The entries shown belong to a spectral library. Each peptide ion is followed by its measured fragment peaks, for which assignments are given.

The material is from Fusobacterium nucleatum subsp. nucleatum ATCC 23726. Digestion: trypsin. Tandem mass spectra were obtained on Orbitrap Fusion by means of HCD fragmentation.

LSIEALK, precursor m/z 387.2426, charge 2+
```
86.097 10000 "imm L/I"
173.129 5649 "a2"
201.124 3987 "b2"
147.113 3416 "y1"
330.167 3352 "internal SIE"
260.198 2448 "y2"
314.172 2264 "internal IEA"
129.102 2251 "y1-H2O"
243.135 2249 "internal IE"
331.235 2014 "y3"
401.204 1910 "internal SIEA"
130.086 1549 "y1-NH3"
195.150 1530
201.087 1466 "internal EA"
460.278 1453 "y4"
136.076 1324
175.119 1172
660.394 1064 "y6"
96.081 1032
336.229 928
442.267 826 "y4-H2O"
215.139 805 "internal IE-CO"
157.134 750
98.097 604
573.362 596 "y5"
321.156 583
155.118 554
383.193 544
223.145 531
435.298 509
312.156 506 "internal SIE-H2O"
183.113 483 "b2-H2O"
550.336 437
158.093 432
242.187 429 "y2-H2O"
125.108 419
213.160 404
187.144 403
185.165 382
173.092 370 "internal EA-CO"
```
Est. probability: 0.95